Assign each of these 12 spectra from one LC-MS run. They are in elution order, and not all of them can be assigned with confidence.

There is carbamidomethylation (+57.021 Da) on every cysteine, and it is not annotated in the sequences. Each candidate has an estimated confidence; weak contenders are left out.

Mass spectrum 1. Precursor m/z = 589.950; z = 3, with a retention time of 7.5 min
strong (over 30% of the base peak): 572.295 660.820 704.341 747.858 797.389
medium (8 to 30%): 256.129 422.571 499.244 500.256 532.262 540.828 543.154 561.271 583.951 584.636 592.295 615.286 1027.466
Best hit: SSVSSHRPK(lac)DDGGGGPR
ID confidence: 0.85
Could also be: another sequence or form [0.15]
Modifications: lactylation on K9; From protein: Zinc finger protein 318 (ZNF318, Q5VUA4)
Assignments: 747.858: y14^2+, 704.341: y13^2+, 660.820: y12^2+, 797.389: y15^2+, 500.256: y6, 592.295: y11^2+, 1027.466: y10, 256.129: b3-H2O, 615.286: y7, 583.951: precursor-H2O^3+

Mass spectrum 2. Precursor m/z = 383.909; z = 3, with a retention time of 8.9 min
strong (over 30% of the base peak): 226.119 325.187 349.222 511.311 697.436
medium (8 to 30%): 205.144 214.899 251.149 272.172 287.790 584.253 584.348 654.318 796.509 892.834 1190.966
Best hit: KPQVPK(lac)KPR
ID confidence: 0.65
Could also be: KPQVPKK(lac)PR [0.20]
From protein: WD repeat-containing protein 46 (WDR46, O15213)
Assignments (best match): 697.436: y5, 226.119: internal PQ, 349.222: y5^2+, 325.187: internal PQV, 511.311: y8^2+, 272.172: y2, 796.509: y6

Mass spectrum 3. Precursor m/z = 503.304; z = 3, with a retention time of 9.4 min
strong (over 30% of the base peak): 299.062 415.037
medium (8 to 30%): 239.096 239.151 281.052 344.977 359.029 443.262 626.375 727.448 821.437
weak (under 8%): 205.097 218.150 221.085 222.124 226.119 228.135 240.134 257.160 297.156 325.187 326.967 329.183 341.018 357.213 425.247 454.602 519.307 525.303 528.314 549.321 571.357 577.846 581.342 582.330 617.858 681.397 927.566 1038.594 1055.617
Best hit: KQPVQK(lac)GVKPQAK
ID confidence: 0.75
Could also be: another sequence or form [0.25]
Assignments: 626.375: y11^2+, 443.262: y4, 727.448: y7, 239.151: b2-H2O, 240.134: b2-NH3, 325.187: internal QPV, 681.397: b12^2+, 571.357: y5, 927.566: y8, 528.314: y9^2+, 257.160: b2, 218.150: y2, 1055.617: y9, 1038.594: y9-NH3, 577.846: y10^2+, 297.156: internal PQA, 525.303: internal PVQK(lac), 425.247: y4-H2O, 617.858: y11-NH3^2+, 357.213: internal K(lac)GV, 581.342: b5, 329.183: y3-NH3

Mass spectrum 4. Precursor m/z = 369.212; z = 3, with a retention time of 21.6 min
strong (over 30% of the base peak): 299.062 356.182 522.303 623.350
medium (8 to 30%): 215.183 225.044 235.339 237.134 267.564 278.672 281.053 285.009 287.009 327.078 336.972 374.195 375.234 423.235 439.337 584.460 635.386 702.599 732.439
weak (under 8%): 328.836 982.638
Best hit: HVHPLFK(lac)R
ID confidence: 0.90
Modifications: lactylation on K7; From protein: General transcription and DNA repair factor IIH helicase/translocase subunit XPB (ERCC3, P19447)
Assignments: 356.182: b3-H2O, 522.303: y3, 635.386: y4, 237.134: b2, 732.439: y5, 374.195: b3, 375.234: y2

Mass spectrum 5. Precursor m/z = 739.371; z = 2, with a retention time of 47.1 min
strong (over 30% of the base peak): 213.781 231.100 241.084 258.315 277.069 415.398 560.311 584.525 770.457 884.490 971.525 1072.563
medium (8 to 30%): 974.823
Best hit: EEFTSGGPLGQK(lac)R
ID confidence: 0.40
Could also be: another sequence or form [0.60]
Assignments: 884.490: y8, 971.525: y9, 231.100: a2, 1072.563: y10, 560.311: y4, 770.457: y6, 241.084: b2-H2O

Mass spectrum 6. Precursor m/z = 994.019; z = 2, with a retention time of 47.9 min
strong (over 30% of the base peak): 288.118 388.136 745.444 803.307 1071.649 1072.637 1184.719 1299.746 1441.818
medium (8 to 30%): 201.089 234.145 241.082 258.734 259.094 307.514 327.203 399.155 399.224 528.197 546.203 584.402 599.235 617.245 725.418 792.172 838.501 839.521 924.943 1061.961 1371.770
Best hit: SAEEEAADLPTKPTK(lac)ISK
ID confidence: 0.35
Could also be: another sequence or form [0.65]
Assignments: 1071.649: y9, 745.444: y6, 803.307: b8, 1184.719: y10, 288.118: b3, 1441.818: y13, 1299.746: y11, 388.136: internal EEE, 234.145: y2, 327.203: internal PTK, 399.155: b4-H2O, 259.094: internal EE, 546.203: b5, 399.224: internal PTK(lac), 725.418: internal PTKPTK(lac), 528.197: b5-H2O, 599.235: b6-H2O, 617.245: b6, 241.082: internal EE-H2O

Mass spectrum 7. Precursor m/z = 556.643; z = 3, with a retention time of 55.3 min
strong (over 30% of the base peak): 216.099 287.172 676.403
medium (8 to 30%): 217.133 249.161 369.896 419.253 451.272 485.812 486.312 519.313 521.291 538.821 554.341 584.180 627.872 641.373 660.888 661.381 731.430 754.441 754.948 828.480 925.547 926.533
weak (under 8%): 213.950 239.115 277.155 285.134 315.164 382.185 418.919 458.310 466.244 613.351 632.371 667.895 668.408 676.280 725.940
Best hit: LYINHTPPPLSK(lac)SK with an M+1 precursor
ID confidence: 0.20
Could also be: LYIN(deam)HTPPPLSK(lac)SK [0.15]; another sequence or form [0.65]
Assignments (best match): 249.161: a2, 731.430: y6, 925.547: y8, 828.480: y7, 521.291: y4, 277.155: b2

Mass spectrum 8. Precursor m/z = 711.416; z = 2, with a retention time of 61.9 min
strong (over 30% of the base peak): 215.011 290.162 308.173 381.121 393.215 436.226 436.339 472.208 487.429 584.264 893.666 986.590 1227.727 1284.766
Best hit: HGLQSLGK(lac)VAIAR
ID confidence: 0.30
Could also be: another sequence or form [0.70]
Assignments: 986.590: y9, 308.173: b3, 1284.766: y12, 436.226: b4, 290.162: b3-H2O, 1227.727: y11

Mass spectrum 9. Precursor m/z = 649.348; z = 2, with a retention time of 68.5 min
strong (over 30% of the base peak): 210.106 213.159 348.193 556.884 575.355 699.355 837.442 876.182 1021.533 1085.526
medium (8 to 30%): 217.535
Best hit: LVTM(ox)FDK(lac)LSR
ID confidence: 0.40
Could also be: another sequence or form [0.60]
Assignments: 837.442: y6, 1021.533: y8-CH4SO, 1085.526: y8, 575.355: y4, 213.159: b2

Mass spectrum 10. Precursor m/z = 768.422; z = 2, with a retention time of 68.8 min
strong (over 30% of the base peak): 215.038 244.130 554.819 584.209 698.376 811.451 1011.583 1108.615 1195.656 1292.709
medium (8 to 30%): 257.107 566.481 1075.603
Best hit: TAAPSPSLLYK(lac)STK
ID confidence: 0.40
Could also be: another sequence or form [0.60]
Assignments: 554.819: y9^2+, 1108.615: y9, 698.376: y5, 1292.709: y11, 1195.656: y10, 244.130: b3, 811.451: y6, 1011.583: y8

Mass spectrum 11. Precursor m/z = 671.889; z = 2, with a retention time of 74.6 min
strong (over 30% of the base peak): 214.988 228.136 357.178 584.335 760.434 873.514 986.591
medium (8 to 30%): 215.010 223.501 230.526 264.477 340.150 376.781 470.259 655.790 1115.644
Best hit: INEILSNALK(lac)R
ID confidence: 0.40
Could also be: another sequence or form [0.60]
Assignments: 357.178: b3, 873.514: y7, 760.434: y6, 228.136: b2, 986.591: y8, 1115.644: y9, 470.259: b4, 340.150: b3-NH3

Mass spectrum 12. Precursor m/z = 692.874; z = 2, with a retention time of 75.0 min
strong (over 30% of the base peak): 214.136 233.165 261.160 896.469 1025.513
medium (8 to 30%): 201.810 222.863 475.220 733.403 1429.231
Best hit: FLVEYK(lac)SAVEK
ID confidence: 0.35
Could also be: another sequence or form [0.65]
Assignments: 233.165: a2, 261.160: b2, 1025.513: y8, 896.469: y7, 733.403: y6

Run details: Taxonomy: Homo sapiens. Experimental condition: strain: HepG2; material: cells; health: hepatoblastoma; genotype: wild type; extract: lysine lactylation peptide enrichment (pan anti-Kla). Digested with trypsin. Mass spectrometer Q Exactive HF, fragmentation HCD.